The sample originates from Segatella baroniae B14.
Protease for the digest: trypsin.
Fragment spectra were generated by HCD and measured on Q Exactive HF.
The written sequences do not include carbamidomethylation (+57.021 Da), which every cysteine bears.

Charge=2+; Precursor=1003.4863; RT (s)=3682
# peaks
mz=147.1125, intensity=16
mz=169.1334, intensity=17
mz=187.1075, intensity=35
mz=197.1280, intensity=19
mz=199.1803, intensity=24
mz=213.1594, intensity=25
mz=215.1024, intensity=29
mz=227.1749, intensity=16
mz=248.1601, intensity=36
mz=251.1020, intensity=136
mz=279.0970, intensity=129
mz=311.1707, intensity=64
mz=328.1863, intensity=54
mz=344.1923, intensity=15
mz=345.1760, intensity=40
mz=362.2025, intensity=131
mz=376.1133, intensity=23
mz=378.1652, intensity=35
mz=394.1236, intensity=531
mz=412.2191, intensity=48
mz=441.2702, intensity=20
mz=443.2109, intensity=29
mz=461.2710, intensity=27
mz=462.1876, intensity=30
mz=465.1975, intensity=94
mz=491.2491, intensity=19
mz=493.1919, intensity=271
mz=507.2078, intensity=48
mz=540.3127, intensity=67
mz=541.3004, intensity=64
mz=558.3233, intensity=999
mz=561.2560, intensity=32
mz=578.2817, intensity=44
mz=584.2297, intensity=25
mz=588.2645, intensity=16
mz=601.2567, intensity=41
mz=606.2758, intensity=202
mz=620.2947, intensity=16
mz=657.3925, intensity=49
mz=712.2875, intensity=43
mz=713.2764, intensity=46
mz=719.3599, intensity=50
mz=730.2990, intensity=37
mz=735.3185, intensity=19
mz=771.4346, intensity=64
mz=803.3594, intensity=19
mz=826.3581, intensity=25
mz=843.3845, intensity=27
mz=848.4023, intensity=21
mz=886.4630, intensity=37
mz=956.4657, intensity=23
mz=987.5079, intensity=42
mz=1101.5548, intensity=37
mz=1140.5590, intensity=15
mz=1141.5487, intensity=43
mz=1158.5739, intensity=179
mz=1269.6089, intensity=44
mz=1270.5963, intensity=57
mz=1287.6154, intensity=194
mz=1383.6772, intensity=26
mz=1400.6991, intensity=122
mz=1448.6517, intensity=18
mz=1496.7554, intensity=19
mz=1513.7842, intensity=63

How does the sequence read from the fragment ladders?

The precursor is at m/z 1003.4863, its charge is 2+, and its neutral mass is 2004.958 Da.

From the C-terminus, the y series, with water plus one proton (19.018) as its origin:
y1 147.1125: +128.0947 = K
y2 248.1601: +101.0476 = T
y3 362.2025: +114.0424 = N
y4 461.2710: +99.0685 = V
y5 558.3233: +97.0523 = P
y6 657.3925: +99.0692 = V
y7 771.4346: +114.0421 = N
y8 886.4630: +115.0284 = D
y9 987.5079: +101.0449 = T
y10 1101.5548: +114.0469 = N
y11 1158.5739: +57.0191 = G
y12 1287.6154: +129.0415 = E
y13 1400.6991: +113.0837 = L/I
y14 1513.7842: +113.0851 = L/I
Beyond the last y ion, up to the whole peptide (MH+): 492.18 = unidentified residues

b series from the N-terminal end, starting value H+ (1.007):
b2 279.0970: +278.0897 = a gap that fits D + Y, or F + M, or M + M(+15.99) (order open)
b3 394.1236: +115.0266 = D
b4 493.1919: +99.0683 = V
b5 606.2758: +113.0839 = L/I
b6 719.3599: +113.0841 = L/I
b7 848.4023: +129.0424 = E
b? 1448.6517: +600.2494 = unidentified residues

What the steps support is (278.0897 Da)DVLLEGNTDNVPVNTK; they leave the rest open. L = Leu or Ile.

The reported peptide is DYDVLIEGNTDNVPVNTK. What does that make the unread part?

278.0897: DY, 278.090 by calculation
The whole peptide comes to 2004.964 Da, against 2004.958 measured.

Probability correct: 99%
Fragment annotation: 147.1125 -> y(1), 169.1334 -> int(VP-CO), 187.1075 -> int(DV-CO), 197.1280 -> int(VP), 199.1803 -> int(LI-CO), 213.1594 -> int(VL), 215.1024 -> int(DV), 227.1749 -> int(LI), 248.1601 -> y(2), 251.1020 -> a(2), 279.0970 -> b(2), 311.1707 -> int(NVP), 328.1863 -> int(DVL), 344.1923 -> y(3)-H2O, 345.1760 -> y(3)-NH3, 362.2025 -> y(3), 376.1133 -> b(3)-H2O, 378.1652 -> int(YDV), 394.1236 -> b(3), 412.2191 -> int(PVNT), 441.2702 -> int(DVLI), 461.2710 -> y(4), 465.1975 -> a(4), 491.2491 -> int(YDVL), 493.1919 -> b(4), 540.3127 -> y(5)-H2O, 541.3004 -> y(5)-NH3, 558.3233 -> y(5), 578.2817 -> a(5), 588.2645 -> b(5)-H2O, 606.2758 -> b(5), 657.3925 -> y(6), 719.3599 -> b(6), 771.4346 -> y(7), 848.4023 -> b(7), 886.4630 -> y(8), 987.5079 -> y(9), 1101.5548 -> y(10), 1140.5590 -> y(11)-H2O, 1141.5487 -> y(11)-NH3, 1158.5739 -> y(11), 1269.6089 -> y(12)-H2O, 1270.5963 -> y(12)-NH3, 1287.6154 -> y(12), 1383.6772 -> y(13)-NH3, 1400.6991 -> y(13), 1448.6517 -> b(13), 1496.7554 -> y(14)-NH3, 1513.7842 -> y(14)